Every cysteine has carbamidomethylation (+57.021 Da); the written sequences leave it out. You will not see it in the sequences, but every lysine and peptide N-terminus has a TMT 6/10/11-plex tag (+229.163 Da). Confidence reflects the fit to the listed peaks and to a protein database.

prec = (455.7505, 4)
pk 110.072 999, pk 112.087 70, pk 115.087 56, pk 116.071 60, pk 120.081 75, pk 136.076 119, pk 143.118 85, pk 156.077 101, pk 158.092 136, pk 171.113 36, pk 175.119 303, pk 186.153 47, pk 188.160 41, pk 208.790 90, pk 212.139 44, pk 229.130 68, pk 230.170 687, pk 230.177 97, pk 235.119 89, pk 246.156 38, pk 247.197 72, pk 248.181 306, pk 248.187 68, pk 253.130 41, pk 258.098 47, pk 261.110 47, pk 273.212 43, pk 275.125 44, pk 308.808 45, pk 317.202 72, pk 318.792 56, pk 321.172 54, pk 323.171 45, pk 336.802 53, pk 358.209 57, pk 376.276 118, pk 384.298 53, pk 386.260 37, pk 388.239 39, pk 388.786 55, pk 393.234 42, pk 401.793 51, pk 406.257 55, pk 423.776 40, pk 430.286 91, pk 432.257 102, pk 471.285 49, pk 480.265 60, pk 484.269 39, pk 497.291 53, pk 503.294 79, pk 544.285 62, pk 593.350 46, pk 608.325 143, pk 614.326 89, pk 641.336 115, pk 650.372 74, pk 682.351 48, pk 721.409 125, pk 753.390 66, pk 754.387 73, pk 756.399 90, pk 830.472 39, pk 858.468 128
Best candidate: YSQIHHPPQASVAR 99%
Modifications: only the fixed ones
Elemental formula: C78[13C]4H127N24[15N]O22
Share of listed intensity explained: 52%
Cleavages seen: 9 of 13
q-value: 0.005
Taxon: Homo sapiens
Observed mass: 1818.973 Da
Peptide ends: one end was not made by the enzyme
Fragment annotation:
110.072  imm. H
230.170  cleaved tag
175.119  y1
608.325  b3
158.092  y1-NH3
858.468  b5
721.409  b4
136.076  imm. Y
432.257  y4
614.326  y6-NH3
503.294  y5
112.087  imm. R-NH3
229.130  y2-NH3
480.265  b2
323.171  int(PPQ)
393.234  b1
830.472  a5
246.156  y2

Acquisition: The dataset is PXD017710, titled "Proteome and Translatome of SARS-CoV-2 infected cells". The sample derives from Homo sapiens. The sample: run type: fraction series; material: cells; fraction: 8. Proteins were digested with trypsin. Fragment spectra were generated by HCD and measured on Q Exactive HF.